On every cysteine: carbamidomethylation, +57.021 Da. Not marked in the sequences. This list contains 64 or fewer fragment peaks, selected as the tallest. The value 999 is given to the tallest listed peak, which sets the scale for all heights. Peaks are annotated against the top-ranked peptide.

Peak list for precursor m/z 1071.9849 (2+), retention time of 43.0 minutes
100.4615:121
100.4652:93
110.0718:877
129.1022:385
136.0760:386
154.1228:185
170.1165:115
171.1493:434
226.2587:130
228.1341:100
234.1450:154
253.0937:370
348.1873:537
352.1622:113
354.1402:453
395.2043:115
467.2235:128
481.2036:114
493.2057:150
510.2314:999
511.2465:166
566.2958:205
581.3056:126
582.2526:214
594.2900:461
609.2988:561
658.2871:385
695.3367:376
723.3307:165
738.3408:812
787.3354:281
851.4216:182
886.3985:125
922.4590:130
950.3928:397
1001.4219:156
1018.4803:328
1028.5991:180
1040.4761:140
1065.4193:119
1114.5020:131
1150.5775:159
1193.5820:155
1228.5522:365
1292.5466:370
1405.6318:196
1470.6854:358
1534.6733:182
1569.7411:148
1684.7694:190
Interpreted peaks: {"y2 +SK": 234.15, "y3 +N": 348.19, "y4 +Y": 511.25, "y5 +M(ox)": 658.29, "y6 +E": 787.34, "y7 +Y": 950.39, "y8 +D": 1065.42, "y10 +NL": 1292.55, "y11 +L": 1405.63, "y12 +E": 1534.67, "b3 +(carb)-LTH": 395.20, "b4 +D": 510.23, "b5 +V": 609.30, "b6 +E": 738.34, "b7 +L": 851.42, "b10 +NLD": 1193.58, "y5-CH4SO": 594.29, "y6-CH4SO": 723.33, "y7-CH4SO": 886.40, "y8-CH4SO": 1001.42, "y9-CH4SO": 1114.50, "y10-CH4SO": 1228.55, "y13-CH4SO": 1569.74, "y14-CH4SO": 1684.77, "a1": 129.10, "a5": 581.31, "int(LN)": 228.13, "int(HD)": 253.09, "int(HDV)": 352.16, "int(THD)": 354.14, "int(HDVE)": 481.20, "immonium H": 110.07, "immonium Y": 136.08}
Call: (carb)-LTHDVELNLDYEM(ox)YNSK
Posterior probability: 75%
Lower-ranked matches: anything else, probability 25%
Precursor neutral mass: 2141.955 Da

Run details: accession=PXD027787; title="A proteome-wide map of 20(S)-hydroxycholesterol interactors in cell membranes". The biological source of the sample is Mus musculus. Experimental condition: strain: NIH3T3; material: cell lysate; extract: biotinylated 20(S)-hydroxycholesterol probe pulldown. Proteins were cut into peptides with trypsin. Fragmentation mode: HCD.